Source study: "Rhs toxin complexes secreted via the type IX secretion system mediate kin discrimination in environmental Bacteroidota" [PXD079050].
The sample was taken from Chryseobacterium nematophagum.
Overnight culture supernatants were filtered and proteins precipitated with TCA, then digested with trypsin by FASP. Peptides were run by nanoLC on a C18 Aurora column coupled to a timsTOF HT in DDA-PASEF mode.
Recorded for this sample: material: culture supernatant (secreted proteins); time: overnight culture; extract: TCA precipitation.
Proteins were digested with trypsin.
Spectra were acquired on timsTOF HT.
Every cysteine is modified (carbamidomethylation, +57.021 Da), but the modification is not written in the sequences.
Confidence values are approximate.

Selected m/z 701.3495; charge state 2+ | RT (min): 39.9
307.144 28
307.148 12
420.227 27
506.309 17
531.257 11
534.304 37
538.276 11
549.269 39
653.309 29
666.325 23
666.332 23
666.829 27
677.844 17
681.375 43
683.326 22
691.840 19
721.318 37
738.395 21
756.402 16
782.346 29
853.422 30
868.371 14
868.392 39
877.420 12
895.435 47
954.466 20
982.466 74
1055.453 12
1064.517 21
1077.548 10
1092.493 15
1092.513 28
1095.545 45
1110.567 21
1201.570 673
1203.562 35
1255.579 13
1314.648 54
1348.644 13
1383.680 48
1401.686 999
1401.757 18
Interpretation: SLHT(-h2o)LFGDELCK
Certainty: 75%
Close rivals: S(-h2o)LHTLFGDELCK (prob. 15%); other (prob. 10%)
Peak annotations under the best match:
- 1401.686: prec
- 1201.570: y10
- 982.466: b9
- 1314.648: y11
- 1095.545: b10
- 681.375: b6
- 868.392: y7
- 549.269: y4
- 534.304: b5
- 721.318: y6
- 853.422: b8
- 307.144: y2
- 420.227: y3
- 738.395: b7
- 1064.517: y9
- 954.466: a9
- 506.309: a5
- 1255.579: b11
- 531.257: y4-H2O
- 1077.548: b10-H2O